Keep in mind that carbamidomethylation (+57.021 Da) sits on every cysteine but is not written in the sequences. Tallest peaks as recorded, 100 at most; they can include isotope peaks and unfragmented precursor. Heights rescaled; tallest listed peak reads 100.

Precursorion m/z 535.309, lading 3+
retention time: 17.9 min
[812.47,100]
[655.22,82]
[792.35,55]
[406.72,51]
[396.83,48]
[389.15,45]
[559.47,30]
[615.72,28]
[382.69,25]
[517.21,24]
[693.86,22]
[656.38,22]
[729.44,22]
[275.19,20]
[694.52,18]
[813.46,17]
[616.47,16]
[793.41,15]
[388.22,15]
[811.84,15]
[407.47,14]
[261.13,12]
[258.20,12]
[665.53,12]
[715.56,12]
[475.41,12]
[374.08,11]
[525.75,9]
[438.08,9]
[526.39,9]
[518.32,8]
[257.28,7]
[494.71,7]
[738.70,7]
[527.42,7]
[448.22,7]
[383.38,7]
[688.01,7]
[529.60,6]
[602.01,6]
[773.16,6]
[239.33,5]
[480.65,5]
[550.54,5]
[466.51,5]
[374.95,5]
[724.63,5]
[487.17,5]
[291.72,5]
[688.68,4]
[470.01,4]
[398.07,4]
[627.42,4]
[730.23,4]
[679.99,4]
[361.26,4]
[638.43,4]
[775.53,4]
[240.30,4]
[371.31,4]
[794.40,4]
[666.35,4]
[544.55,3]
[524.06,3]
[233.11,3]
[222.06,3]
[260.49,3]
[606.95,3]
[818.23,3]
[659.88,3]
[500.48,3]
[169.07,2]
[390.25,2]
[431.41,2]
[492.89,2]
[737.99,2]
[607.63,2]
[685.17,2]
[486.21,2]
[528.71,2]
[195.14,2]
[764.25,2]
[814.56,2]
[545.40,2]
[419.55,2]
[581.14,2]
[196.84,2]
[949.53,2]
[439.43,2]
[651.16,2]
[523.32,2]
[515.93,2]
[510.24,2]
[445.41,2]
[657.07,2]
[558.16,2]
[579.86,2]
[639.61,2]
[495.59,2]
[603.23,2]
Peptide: REALGQHPVEIVGAK - 90%
Matched intensity: 55%
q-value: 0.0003
Source protein: Ketol-acid reductoisomerase (NADP(+)) (ilvC, B2URB8)
Protein positions: 304-318
Organism: Akkermansia muciniphila
Peak annotations:
m/z 258.20: a2 or y3-NH3
m/z 275.19: y3
m/z 374.08: y4
m/z 396.83: b7(2+)
m/z 406.72: y8(2+)
m/z 475.41: y9(2+)
m/z 487.17: y5
m/z 559.47: b10(2+)
m/z 616.47: y6
m/z 655.22: b6
m/z 656.38: b6+i
m/z 659.88: y13(2+)
m/z 665.53: b12(2+)
m/z 693.86: b13(2+)
m/z 715.56: y7 or y14-H2O(2+)
m/z 729.44: b14(2+)
m/z 792.35: b7
m/z 793.41: b7+i
m/z 812.47: y8
m/z 813.46: y8+i
m/z 949.53: y9

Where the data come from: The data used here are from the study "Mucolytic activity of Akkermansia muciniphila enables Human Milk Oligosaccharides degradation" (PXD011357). The sample was prepared from Akkermansia muciniphila ATCC BAA-835. The sample: strain: Muc T (ATCC BAA-835); material: cells; genotype: wild type; medium: basal medium with 0.5% purified mucin; time: 15 h. Protease: trypsin. Acquired on LTQ Orbitrap with CID. Low-resolution MS/MS; allow 0.5 m/z on fragment masses.